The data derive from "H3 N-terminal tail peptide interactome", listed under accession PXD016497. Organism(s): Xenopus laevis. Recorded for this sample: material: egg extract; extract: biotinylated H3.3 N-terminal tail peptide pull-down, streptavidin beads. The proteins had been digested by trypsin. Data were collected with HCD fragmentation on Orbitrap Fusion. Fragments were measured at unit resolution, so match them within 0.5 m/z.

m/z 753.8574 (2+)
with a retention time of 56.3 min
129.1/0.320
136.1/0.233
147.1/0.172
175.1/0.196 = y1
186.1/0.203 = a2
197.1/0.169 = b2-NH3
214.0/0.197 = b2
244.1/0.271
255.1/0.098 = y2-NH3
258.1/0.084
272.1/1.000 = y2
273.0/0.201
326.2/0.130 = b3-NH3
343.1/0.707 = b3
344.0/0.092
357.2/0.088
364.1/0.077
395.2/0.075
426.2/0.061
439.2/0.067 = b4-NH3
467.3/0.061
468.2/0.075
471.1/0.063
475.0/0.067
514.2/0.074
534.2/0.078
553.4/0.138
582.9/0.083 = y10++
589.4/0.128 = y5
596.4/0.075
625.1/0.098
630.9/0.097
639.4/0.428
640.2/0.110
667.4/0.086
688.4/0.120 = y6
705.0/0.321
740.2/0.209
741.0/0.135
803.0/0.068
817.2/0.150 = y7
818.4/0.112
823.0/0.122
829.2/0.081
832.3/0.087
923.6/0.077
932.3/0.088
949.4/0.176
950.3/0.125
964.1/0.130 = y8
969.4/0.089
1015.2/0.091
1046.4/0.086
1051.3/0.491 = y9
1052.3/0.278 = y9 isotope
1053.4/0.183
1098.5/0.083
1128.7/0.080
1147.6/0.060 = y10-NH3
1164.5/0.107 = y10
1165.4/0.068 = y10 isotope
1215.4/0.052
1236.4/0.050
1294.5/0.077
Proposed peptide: VNEISFEVDSDPR (near certain, 99%)
Elemental formula: C64H99N17O25
Calculated mass: 1505.6998 Da
Explained intensity: 44%
Backbone bonds with an ion: 9 of 12
Residues whose order the peaks leave open: V1-N2, D9-D11